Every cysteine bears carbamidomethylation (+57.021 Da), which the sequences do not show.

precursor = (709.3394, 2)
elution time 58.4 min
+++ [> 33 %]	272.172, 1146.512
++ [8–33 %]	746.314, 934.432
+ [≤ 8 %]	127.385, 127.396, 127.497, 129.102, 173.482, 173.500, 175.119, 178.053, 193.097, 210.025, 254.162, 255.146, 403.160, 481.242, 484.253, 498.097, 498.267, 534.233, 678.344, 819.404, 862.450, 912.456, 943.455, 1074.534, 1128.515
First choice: LTADFRDDPDPR [highly likely]
Elemental formula: C60H92N18O22; Intensity explained: 82%; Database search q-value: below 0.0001; Protein: Aspartate aminotransferase, cytoplasmic (Got1, P05201); Location: 21-32; Taxon: Mus musculus
Labelled peaks: 175.12 -> y1, 272.17 -> y2, 484.25 -> y4, 819.40 -> b7, 934.43 -> b8, 1146.51 -> b10, 254.16 -> y2-18, 255.15 -> y2-17, 534.23 -> DFRD internal

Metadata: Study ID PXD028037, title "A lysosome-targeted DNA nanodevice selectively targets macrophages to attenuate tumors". The sample derives from Mus musculus. Digestion was done with trypsin. Run on Orbitrap Fusion Lumos, fragmented with HCD.